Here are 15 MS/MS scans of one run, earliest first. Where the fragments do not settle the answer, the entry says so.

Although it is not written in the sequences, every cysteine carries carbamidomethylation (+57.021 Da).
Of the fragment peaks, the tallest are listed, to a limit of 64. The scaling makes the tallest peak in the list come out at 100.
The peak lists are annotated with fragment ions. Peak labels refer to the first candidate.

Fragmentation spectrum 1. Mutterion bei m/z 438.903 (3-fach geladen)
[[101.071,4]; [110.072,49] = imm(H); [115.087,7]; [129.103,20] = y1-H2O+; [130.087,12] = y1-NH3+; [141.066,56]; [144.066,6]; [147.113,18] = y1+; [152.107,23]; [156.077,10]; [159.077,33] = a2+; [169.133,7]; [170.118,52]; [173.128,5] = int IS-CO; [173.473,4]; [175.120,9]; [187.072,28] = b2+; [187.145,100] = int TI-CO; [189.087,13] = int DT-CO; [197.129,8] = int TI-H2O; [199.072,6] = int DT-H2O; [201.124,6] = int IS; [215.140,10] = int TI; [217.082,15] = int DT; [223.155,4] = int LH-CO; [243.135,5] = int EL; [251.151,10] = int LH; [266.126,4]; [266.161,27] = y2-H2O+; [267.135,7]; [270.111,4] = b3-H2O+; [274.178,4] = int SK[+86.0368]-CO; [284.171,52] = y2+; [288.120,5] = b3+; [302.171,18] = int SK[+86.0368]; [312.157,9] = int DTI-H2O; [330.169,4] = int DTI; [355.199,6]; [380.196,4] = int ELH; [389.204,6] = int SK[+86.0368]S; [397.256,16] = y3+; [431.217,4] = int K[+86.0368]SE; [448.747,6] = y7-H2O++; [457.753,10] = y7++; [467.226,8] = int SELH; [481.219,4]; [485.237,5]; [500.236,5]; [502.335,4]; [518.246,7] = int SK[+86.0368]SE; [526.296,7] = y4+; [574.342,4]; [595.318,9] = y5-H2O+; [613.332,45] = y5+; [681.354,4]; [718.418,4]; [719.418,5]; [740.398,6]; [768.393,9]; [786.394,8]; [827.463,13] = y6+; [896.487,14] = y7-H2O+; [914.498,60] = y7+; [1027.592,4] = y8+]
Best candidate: ADTISK[+86.0368]SELHK
Match confidence: probable, 90%
Theoretical neutral mass: 1313.6827 Da | Backbone bonds with an ion: 9 of 10 | Residues the ladder does not order: A1-D2

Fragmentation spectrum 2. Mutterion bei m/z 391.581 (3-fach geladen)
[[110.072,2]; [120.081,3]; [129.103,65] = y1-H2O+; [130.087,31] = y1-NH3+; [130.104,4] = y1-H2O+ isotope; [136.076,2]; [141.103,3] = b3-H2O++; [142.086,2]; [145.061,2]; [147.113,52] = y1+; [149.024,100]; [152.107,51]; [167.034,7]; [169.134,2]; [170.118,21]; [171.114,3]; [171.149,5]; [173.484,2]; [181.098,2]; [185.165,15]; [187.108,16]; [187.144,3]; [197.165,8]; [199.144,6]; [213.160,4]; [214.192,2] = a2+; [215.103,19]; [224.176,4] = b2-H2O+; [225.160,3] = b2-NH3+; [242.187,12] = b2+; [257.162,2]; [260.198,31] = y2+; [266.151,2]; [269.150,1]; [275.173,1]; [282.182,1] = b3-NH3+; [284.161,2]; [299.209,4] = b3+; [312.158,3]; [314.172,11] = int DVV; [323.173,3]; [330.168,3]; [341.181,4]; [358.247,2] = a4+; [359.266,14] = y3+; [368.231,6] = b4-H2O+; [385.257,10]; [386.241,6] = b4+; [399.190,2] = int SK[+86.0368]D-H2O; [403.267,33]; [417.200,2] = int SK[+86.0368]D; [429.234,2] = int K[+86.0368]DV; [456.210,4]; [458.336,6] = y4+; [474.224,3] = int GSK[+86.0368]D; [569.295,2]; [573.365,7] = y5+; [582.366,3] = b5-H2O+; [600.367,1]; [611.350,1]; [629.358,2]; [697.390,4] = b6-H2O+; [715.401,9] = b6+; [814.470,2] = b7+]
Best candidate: KLGSK[+86.0368]DVVIK
Match confidence: probable, 90%
Theoretical neutral mass: 1171.7176 Da | Backbone bonds with an ion: 8 of 9 | Residues the ladder does not order: K1-L2

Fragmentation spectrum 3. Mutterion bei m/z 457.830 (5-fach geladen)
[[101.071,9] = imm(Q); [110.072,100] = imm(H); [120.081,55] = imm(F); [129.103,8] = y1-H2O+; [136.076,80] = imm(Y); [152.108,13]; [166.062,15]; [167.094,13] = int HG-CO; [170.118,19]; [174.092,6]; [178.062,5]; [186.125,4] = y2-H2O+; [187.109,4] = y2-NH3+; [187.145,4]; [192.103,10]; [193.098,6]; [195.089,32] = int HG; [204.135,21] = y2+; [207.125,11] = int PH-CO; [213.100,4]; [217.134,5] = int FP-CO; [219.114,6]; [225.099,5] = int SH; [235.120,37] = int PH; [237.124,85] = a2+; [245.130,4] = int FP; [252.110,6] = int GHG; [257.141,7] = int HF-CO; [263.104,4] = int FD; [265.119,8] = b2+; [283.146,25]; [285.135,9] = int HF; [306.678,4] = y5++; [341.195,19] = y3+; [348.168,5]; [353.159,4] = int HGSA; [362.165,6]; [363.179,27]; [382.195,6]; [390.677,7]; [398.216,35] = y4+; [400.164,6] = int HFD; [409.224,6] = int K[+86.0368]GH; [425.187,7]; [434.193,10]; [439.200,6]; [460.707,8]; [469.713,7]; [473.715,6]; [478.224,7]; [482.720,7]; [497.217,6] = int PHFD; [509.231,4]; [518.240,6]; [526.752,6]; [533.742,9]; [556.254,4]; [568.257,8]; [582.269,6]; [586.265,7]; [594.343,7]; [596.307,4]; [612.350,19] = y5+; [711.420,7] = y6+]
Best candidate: TYFPHFDVSHGSAQVK[+86.0368]GHGK
Match confidence: possible, 40%
Other contenders: other (possible, 60%)

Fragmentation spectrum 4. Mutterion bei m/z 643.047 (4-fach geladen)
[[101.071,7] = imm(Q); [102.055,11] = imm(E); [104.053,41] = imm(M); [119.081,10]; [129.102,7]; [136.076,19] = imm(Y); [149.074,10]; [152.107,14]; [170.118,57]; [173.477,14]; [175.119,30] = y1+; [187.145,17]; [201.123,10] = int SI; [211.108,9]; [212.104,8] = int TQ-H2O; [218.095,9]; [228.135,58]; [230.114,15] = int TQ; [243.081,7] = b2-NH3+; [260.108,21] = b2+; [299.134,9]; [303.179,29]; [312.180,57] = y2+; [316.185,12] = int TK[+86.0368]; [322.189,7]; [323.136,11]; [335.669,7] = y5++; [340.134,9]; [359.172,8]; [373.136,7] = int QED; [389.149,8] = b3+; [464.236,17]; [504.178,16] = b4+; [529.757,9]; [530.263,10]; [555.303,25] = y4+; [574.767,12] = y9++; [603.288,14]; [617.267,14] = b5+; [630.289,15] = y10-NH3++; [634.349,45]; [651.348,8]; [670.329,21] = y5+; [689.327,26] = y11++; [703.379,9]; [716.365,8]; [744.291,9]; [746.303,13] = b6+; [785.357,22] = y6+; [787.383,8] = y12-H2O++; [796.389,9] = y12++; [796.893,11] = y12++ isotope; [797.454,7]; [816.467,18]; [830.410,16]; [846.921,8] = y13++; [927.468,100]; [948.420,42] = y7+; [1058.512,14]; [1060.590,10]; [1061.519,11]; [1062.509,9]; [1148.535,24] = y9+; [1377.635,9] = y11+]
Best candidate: MQEDIEMTK[+86.0368]TQSIYDDKN[+0.9840]HR
Match confidence: possible, 40%
Other contenders: other (possible, 60%)

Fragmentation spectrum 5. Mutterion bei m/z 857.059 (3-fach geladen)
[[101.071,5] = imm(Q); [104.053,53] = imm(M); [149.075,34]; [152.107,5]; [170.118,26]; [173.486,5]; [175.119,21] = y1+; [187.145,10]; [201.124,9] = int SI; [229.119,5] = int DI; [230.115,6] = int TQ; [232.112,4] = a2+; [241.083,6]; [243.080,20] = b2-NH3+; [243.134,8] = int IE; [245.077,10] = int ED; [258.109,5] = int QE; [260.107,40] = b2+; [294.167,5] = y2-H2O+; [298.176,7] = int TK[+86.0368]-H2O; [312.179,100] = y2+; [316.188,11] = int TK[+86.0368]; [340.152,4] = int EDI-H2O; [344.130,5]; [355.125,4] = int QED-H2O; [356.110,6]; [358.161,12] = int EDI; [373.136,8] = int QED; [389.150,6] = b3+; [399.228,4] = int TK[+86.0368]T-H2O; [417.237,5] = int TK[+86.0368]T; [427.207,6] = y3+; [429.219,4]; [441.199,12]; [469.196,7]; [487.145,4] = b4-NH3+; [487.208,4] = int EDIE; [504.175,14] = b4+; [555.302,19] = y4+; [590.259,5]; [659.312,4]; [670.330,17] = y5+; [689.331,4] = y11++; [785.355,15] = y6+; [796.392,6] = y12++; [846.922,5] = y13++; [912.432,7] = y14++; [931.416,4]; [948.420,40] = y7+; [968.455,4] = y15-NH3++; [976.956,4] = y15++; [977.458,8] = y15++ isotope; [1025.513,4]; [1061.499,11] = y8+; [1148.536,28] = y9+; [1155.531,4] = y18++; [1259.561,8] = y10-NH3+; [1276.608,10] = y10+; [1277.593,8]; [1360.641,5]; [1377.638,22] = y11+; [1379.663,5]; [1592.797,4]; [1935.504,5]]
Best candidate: MQEDIEMTK[+86.0368]TQSIYDDKN[+0.9840]HR
Match confidence: unlikely, 35%
Other contenders: other (likely, 65%)

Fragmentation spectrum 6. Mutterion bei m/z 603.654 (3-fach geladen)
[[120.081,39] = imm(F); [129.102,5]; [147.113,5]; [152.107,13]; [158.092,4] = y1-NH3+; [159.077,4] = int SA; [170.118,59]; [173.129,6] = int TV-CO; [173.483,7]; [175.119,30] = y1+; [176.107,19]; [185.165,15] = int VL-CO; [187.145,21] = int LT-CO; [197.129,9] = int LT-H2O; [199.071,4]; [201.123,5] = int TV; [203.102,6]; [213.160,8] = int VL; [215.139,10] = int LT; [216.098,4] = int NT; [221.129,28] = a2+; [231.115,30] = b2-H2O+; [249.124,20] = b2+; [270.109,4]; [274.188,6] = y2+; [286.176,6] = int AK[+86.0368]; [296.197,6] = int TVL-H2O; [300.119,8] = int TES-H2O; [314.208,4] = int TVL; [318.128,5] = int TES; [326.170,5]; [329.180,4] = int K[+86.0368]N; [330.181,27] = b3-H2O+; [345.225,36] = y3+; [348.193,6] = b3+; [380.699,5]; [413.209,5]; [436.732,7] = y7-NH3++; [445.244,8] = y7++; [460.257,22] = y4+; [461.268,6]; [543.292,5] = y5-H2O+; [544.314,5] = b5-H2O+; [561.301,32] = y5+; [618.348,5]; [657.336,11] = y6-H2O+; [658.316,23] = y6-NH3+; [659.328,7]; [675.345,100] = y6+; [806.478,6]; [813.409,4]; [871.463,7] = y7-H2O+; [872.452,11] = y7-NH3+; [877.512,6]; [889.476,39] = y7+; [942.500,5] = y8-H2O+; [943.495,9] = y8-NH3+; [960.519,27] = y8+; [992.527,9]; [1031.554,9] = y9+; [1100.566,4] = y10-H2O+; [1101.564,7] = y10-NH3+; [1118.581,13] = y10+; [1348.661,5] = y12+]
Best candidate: FTVLTESAAK[+86.0368]NTDAVR
Match confidence: probable, 90%
Theoretical neutral mass: 1807.9316 Da | Backbone bonds with an ion: 13 of 15 | Residues the ladder does not order: F1-T2, T5-E6

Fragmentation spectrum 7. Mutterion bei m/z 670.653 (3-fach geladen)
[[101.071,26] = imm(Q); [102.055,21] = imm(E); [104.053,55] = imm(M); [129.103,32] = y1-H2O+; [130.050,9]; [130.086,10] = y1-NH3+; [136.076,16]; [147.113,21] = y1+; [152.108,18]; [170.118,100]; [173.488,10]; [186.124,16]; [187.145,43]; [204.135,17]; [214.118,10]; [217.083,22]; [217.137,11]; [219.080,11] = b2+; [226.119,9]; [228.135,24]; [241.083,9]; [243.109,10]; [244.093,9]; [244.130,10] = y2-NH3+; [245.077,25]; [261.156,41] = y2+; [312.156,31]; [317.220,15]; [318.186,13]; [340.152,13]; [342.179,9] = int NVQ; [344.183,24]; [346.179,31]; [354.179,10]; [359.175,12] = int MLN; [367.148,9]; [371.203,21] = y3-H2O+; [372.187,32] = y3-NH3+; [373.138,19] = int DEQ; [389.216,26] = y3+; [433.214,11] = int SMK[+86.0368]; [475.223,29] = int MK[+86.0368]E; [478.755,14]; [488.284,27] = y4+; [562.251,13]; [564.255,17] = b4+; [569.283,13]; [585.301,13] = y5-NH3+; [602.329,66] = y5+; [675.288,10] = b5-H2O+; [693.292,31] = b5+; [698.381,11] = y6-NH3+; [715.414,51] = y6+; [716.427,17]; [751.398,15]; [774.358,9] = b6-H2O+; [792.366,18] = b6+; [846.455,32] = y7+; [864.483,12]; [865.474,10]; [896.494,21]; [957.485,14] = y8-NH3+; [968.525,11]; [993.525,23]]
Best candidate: MSMK[+86.0368]EVDEQMLNVQNK
Match confidence: probable, 90%
Theoretical neutral mass: 2008.9268 Da | Backbone bonds with an ion: 11 of 15 | Residues the ladder does not order: M1-S2, M3-K4, D7-Q9

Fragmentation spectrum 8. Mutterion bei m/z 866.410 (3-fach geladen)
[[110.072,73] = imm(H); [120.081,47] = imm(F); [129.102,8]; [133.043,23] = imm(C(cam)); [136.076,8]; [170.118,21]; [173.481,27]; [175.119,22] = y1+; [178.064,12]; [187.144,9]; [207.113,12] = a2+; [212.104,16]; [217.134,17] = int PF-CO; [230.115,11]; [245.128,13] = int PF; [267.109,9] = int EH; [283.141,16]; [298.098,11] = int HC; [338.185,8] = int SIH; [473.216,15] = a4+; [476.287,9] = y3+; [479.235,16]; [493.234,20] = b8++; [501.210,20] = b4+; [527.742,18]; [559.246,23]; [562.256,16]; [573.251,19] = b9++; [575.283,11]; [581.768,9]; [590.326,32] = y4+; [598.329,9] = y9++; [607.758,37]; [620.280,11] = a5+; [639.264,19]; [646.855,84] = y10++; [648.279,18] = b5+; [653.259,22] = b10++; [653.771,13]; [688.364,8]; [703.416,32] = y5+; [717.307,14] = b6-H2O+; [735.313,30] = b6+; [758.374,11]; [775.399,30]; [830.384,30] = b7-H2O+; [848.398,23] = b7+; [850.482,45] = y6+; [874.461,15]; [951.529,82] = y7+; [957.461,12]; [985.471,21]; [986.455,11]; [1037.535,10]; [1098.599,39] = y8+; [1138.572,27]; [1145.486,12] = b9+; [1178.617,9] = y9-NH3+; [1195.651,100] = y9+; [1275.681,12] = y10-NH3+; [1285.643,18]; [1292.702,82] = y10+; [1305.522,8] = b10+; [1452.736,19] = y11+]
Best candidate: FSEHFSIHCCPPFTFLNSK[+86.0368]R
Match confidence: probable, 90%
Theoretical neutral mass: 2596.1991 Da | Backbone bonds with an ion: 15 of 19 | Residues the ladder does not order: F1-H4, S18-K19

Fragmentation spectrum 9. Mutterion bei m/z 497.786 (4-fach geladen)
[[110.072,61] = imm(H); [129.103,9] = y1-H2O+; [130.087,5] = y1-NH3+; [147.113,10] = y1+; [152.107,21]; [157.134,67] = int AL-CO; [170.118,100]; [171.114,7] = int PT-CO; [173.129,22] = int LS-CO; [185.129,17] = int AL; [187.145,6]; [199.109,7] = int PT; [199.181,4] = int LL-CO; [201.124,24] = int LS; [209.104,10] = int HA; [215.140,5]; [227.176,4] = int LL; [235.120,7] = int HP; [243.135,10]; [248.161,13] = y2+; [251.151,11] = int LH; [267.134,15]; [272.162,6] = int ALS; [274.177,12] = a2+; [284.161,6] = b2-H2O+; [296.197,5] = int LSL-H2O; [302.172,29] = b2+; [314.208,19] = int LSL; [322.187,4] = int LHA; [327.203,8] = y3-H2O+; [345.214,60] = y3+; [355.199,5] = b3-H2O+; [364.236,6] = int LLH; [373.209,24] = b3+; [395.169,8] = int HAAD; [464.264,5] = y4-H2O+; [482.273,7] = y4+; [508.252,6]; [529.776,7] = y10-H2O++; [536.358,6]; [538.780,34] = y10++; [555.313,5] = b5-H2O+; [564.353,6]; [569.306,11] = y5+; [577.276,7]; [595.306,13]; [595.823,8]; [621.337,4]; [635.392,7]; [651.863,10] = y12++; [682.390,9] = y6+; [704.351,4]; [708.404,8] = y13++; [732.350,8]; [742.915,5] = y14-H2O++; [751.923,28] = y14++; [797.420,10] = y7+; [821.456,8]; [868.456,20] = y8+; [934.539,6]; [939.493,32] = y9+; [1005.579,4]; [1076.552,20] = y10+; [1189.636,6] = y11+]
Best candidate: SK[+86.0368]ALSLLLHAADISHPTK
Match confidence: probable, 90%
Theoretical neutral mass: 1987.1102 Da | Backbone bonds with an ion: 16 of 17 | Residues the ladder does not order: S1-K2

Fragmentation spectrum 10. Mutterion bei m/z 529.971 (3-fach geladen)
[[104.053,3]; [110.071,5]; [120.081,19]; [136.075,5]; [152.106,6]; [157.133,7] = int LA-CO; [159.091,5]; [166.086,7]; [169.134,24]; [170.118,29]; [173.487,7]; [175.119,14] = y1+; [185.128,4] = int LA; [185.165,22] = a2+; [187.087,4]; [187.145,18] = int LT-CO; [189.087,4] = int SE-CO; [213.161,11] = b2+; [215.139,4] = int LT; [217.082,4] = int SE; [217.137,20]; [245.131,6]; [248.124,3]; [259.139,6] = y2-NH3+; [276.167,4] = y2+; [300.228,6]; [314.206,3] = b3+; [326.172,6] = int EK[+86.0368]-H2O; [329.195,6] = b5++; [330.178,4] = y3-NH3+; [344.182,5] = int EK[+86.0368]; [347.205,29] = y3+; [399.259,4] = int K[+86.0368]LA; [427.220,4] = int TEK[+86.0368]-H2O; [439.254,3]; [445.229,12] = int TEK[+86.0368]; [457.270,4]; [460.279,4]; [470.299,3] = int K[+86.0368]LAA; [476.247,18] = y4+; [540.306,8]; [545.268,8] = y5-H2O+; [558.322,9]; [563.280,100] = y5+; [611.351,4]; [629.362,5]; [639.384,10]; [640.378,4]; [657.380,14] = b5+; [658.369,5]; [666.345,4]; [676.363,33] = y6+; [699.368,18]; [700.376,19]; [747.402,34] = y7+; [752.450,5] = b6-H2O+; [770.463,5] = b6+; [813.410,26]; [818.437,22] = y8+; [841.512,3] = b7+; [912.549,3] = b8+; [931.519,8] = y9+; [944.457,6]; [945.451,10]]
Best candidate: VLTEK[+86.0368]LAAISEATR
Match confidence: probable, 90%
Theoretical neutral mass: 1586.8879 Da | Backbone bonds with an ion: 11 of 13 | Residues the ladder does not order: V1-L2, E4-K5

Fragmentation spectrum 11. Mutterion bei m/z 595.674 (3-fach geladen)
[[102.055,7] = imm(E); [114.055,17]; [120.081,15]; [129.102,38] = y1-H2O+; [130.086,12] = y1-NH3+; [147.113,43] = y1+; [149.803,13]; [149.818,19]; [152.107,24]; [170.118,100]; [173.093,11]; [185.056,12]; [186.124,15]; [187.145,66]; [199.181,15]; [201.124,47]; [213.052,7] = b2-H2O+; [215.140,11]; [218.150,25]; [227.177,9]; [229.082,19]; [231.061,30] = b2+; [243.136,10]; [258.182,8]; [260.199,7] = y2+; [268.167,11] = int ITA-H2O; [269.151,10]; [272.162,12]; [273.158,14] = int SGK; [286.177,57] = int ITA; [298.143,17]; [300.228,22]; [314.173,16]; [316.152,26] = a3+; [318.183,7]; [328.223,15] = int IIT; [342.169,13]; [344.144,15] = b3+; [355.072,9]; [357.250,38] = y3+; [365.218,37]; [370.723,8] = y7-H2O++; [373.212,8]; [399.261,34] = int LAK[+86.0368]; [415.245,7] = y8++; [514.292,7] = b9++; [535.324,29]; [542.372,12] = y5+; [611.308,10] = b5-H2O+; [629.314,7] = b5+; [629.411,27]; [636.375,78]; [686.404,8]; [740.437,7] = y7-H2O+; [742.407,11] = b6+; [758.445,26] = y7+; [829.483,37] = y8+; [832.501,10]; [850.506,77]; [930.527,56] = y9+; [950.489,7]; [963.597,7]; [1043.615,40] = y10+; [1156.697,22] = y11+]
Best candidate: DDLAK[+86.0368]IITAESGKPLK
Match confidence: probable, 90%
Theoretical neutral mass: 1783.9931 Da | Backbone bonds with an ion: 11 of 15 | Residues the ladder does not order: A4-K5, E10-S11, G12-K13

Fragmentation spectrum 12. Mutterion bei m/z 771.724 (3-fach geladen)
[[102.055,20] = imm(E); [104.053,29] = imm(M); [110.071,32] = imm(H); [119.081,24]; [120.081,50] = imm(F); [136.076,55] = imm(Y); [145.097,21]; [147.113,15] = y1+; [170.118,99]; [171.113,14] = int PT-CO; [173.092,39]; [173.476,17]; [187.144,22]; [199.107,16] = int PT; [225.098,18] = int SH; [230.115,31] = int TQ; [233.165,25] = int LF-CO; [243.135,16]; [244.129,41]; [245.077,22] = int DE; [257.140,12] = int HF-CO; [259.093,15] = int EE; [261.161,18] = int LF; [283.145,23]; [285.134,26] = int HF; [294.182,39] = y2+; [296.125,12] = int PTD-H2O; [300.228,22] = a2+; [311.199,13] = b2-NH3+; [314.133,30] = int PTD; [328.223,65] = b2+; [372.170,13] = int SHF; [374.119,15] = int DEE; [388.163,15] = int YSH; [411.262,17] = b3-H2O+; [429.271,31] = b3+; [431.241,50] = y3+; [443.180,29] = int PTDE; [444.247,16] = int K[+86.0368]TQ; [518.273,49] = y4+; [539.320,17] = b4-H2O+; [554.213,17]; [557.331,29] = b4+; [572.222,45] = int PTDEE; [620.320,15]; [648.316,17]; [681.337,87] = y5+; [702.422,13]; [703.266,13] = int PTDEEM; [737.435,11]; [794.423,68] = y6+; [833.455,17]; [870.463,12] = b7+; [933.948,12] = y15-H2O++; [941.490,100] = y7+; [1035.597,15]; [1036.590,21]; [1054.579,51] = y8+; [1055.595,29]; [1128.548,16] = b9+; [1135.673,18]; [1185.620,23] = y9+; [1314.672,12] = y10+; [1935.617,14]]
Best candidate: LK[+86.0368]TQPTDEEMLFIYSHFK
Match confidence: likely, 70%
Other contenders: other (unlikely, 30%)

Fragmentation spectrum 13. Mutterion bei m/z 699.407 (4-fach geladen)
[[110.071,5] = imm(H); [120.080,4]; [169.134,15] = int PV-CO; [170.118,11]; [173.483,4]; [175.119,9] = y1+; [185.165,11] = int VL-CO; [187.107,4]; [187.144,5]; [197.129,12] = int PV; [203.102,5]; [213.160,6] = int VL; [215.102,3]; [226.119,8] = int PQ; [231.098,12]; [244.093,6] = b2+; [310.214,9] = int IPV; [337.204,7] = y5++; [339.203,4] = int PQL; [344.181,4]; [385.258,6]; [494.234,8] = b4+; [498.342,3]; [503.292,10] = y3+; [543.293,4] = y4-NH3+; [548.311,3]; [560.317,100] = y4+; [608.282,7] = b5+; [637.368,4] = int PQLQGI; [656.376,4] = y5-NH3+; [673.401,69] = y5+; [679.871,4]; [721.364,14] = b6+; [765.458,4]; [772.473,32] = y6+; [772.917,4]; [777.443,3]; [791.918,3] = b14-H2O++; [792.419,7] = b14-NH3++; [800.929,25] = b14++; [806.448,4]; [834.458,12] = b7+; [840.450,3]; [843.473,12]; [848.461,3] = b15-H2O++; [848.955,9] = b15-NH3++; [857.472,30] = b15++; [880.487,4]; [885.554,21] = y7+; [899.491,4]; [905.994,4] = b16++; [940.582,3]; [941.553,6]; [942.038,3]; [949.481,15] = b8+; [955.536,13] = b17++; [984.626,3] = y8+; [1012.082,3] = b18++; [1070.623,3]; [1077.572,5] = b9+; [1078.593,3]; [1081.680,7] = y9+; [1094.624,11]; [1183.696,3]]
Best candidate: NELHNLLDKPQLQGIPVLVLGNK[+86.0368]R
Match confidence: probable, 90%
Theoretical neutral mass: 2793.5865 Da | Backbone bonds with an ion: 16 of 23 | Residues the ladder does not order: N1-E2, L3-H4, P10-G14, N22-K23

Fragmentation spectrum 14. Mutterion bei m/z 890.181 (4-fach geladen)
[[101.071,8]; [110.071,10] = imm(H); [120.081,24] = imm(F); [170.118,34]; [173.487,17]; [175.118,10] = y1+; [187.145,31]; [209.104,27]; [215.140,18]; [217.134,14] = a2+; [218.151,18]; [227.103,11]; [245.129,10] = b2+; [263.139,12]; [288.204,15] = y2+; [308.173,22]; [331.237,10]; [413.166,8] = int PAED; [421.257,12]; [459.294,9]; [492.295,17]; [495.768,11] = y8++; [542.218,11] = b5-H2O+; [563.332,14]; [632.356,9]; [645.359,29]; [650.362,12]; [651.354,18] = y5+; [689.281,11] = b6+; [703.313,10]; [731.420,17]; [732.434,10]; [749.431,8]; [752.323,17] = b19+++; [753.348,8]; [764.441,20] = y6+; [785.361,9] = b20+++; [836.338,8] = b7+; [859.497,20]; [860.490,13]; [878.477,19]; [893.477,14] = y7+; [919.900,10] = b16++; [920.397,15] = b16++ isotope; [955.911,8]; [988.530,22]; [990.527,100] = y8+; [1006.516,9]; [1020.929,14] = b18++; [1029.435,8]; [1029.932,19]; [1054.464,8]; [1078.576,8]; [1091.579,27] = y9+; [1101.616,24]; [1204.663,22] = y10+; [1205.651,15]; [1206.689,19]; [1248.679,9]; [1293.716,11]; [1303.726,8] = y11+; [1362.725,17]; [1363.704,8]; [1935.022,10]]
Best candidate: FPAEDEFPDLSSHN[+0.9840]NHMAK[+86.0368]VLTPELYAELR
Match confidence: unlikely, 20%
Other contenders: FPAEDEFPDLSSHNN[+0.9840]HMAK[+86.0368]VLTPELYAELR (unlikely, 20%); other (possible, 60%)

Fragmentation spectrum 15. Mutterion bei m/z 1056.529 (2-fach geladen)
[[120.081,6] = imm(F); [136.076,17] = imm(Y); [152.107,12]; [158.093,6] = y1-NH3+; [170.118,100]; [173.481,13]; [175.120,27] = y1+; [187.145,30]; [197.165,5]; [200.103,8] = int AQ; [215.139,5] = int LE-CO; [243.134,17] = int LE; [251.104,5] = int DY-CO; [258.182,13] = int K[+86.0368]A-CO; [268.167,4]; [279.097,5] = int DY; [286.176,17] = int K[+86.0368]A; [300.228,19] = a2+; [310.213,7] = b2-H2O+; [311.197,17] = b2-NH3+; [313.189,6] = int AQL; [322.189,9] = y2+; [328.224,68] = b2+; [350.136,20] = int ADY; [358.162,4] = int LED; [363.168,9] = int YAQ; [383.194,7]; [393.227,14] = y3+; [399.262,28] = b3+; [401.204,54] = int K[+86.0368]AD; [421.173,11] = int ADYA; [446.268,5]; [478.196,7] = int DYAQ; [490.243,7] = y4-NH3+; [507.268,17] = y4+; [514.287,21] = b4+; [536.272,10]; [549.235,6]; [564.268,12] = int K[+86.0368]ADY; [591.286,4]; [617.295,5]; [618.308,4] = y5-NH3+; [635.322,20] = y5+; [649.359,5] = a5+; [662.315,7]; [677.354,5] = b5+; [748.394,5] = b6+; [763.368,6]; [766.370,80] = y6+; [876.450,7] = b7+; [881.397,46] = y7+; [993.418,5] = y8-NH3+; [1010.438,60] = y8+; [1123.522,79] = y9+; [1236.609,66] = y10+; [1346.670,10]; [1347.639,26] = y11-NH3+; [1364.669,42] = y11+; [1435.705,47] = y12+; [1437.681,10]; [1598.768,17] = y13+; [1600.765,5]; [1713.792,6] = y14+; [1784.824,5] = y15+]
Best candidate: IK[+86.0368]ADYAQLLEDMQNAFR
Match confidence: probable, 90%
Theoretical neutral mass: 2111.0357 Da | Backbone bonds with an ion: 15 of 16 | Residues the ladder does not order: I1-K2

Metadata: Sampled organism(s): Mus musculus. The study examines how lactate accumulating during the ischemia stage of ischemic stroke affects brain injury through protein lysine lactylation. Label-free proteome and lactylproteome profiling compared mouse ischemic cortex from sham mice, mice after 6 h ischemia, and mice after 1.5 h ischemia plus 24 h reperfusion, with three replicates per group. Proteins were cut into peptides with trypsin. MS/MS on Q Exactive Plus, fragmentation by HCD.